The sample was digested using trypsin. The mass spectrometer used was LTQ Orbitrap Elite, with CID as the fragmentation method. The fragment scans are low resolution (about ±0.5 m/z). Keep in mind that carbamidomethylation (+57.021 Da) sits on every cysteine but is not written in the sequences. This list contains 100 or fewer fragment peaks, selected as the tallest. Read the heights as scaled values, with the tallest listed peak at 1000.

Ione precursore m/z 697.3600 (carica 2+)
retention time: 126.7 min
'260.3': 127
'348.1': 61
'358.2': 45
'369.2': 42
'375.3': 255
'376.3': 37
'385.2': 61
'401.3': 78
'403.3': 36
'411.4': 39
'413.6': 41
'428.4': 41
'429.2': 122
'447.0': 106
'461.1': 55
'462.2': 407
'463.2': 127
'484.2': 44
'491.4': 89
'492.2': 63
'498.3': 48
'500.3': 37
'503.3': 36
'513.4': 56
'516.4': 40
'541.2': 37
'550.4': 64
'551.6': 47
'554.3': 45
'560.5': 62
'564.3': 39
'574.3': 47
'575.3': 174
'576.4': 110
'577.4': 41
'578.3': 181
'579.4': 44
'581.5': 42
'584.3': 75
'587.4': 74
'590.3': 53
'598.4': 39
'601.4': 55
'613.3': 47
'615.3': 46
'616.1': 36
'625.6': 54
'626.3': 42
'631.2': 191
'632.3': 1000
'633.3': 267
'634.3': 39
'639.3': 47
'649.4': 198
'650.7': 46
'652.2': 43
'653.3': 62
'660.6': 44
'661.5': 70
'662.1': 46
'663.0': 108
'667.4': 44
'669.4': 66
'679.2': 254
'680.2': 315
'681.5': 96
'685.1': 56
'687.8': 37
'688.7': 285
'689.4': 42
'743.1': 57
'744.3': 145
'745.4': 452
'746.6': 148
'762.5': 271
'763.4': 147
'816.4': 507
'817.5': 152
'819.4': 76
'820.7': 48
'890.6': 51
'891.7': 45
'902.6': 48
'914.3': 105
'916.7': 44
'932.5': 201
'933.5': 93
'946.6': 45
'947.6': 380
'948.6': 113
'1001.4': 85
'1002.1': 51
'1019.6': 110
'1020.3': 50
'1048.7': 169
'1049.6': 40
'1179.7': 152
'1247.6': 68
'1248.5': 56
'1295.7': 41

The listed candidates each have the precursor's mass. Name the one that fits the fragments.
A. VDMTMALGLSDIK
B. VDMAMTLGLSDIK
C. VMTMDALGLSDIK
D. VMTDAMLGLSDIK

Which one? A, VDMTMALGLSDIK.

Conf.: 99%
Labelled peaks:
y2: 260.3
y3: 375.3
y4: 462.2
y5: 575.3
y6: 632.3
y7: 745.4
y8: 816.4
y9: 947.6
y10: 1048.7
y11: 1179.7
b5: 578.3
b6: 649.4
b7: 762.5
b8: 819.4
b9: 932.5
b10: 1019.6
b12: 1247.6
b4-H2O: 429.2
b10-H2O: 1001.4
prec-H2O++: 688.7
y3 13C: 376.3
y4 13C: 463.2
b5 13C: 579.4
y6 13C: 633.3
y7 13C: 746.6
b7 13C: 763.4
y8 13C: 817.5
b9 13C: 933.5
y9 13C: 948.6
y10 13C: 1049.6
b12 13C: 1248.5